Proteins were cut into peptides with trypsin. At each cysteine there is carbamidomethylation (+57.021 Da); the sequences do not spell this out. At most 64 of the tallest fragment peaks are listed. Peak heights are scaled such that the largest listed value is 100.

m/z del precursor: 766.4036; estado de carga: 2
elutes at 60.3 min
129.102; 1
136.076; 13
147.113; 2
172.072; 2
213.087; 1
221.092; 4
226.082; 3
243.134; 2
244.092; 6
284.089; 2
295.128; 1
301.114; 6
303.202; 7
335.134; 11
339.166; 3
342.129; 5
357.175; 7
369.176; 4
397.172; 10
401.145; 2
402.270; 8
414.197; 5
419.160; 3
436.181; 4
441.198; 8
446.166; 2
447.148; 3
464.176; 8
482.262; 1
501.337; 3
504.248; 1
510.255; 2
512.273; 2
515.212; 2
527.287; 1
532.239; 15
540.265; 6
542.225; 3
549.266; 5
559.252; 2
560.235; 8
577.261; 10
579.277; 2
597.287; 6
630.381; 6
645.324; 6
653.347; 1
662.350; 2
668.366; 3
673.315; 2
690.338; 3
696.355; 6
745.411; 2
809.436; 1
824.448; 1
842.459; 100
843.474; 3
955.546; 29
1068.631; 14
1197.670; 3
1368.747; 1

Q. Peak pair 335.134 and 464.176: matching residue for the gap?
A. With a residue mass of 129.043, glutamate (E) matches the gap of 129.042.

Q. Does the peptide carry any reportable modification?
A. No.

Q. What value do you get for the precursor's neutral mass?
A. 1530.793 Da = 2 × (m/z − 1.00728).

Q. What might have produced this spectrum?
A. YGNELIPDEVVGVK (prob. 99%)

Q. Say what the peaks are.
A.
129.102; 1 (y1-H2O)
136.076; 13 (imm. Y)
147.113; 2 (y1)
172.072; 2 (int GN)
213.087; 1 (int PD)
221.092; 4 (b2)
226.082; 3 (int NE-H2O)
243.134; 2 (int EL)
244.092; 6 (int NE)
284.089; 2 (unknown)
295.128; 1 (unknown)
301.114; 6 (int GNE)
303.202; 7 (y3)
335.134; 11 (b3)
339.166; 3 (int NEL-H2O)
342.129; 5 (int PDE)
357.175; 7 (int NEL)
369.176; 4 (unknown)
397.172; 10 (unknown)
401.145; 2 (unknown)
402.270; 8 (y4)
414.197; 5 (int GNEL)
419.160; 3 (unknown)
436.181; 4 (a4)
441.198; 8 (int PDEV)
446.166; 2 (b4-H2O)
447.148; 3 (b4-NH3)
464.176; 8 (b4)
482.262; 1 (unknown)
501.337; 3 (y5)
504.248; 1 (unknown)
510.255; 2 (unknown)
512.273; 2 (unknown)
515.212; 2 (unknown)
527.287; 1 (unknown)
532.239; 15 (unknown)
540.265; 6 (int PDEVV)
542.225; 3 (unknown)
549.266; 5 (a5)
559.252; 2 (b5-H2O)
560.235; 8 (b5-NH3)
577.261; 10 (b5)
579.277; 2 (unknown)
597.287; 6 (int PDEVVG)
630.381; 6 (y6)
645.324; 6 (unknown)
653.347; 1 (unknown)
662.350; 2 (a6)
668.366; 3 (unknown)
673.315; 2 (b6-NH3)
690.338; 3 (b6)
696.355; 6 (unknown)
745.411; 2 (y7)
809.436; 1 (unknown)
824.448; 1 (y8-H2O)
842.459; 100 (y8)
843.474; 3 (unknown)
955.546; 29 (y9)
1068.631; 14 (y10)
1197.670; 3 (y11)
1368.747; 1 (y13)

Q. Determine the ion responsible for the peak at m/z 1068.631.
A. At m/z 1068.631: y10, corresponding to the last 10 residues (LIPDEVVGVK), charge 1+.

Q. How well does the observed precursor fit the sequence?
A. The m/z calculates to 766.4038, so the error is -0.2 ppm.

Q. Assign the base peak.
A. The ion y8 accounts for m/z 842.459: the last 8 residues (PDEVVGVK), charge 1+.

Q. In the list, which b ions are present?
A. b2, b3, b4, b5 and b6.